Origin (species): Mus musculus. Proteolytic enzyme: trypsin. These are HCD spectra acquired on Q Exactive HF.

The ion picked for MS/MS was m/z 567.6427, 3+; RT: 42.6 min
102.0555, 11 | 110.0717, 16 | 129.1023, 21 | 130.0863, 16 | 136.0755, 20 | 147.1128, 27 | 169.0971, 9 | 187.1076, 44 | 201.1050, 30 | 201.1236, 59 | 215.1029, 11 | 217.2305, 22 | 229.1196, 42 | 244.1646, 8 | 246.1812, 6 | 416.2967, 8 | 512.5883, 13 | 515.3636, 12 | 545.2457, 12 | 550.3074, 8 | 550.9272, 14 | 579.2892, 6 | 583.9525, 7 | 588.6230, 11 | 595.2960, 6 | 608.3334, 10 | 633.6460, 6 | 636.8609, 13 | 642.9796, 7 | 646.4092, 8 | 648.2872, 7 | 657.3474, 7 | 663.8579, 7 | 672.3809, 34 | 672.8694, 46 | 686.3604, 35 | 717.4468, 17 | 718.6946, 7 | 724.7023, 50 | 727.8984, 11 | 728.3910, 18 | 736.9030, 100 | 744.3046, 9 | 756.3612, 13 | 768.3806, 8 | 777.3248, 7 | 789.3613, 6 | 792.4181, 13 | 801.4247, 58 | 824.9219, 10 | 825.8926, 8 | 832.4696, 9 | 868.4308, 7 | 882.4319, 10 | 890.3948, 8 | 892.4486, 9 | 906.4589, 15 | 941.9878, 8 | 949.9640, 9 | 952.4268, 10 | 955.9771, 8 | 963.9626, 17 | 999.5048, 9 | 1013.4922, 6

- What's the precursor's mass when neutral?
  The m/z less the proton mass (1.00728), all multiplied by 3, is 1699.906 Da.

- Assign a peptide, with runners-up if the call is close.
  VEEAGRQVDAMVLRK
Probability correct: 0.99

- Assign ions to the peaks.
  736.9030 is y13 2+ | 201.1236 is a2 | 801.4247 is y14 2+ | 187.1076 is VD-CO internal | 229.1196 is b2 | 672.3809 is y12 2+ | 147.1128 is y1 | 129.1023 is y1-H2O | 728.3910 is y13-NH3 2+ | 717.4468 is y6 | 130.0863 is y1-NH3 | 636.8609 is y11 2+ | 792.4181 is y14-H2O 2+ | 515.3636 is y4 | 727.8984 is y13-H2O 2+ | 102.0555 is imm E | 215.1029 is VD internal | 832.4696 is y7 | 646.4092 is y5 | 416.2967 is y3

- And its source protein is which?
  PNMA family member 8B (Pnma8b, G3X9N3), residues 409 to 423.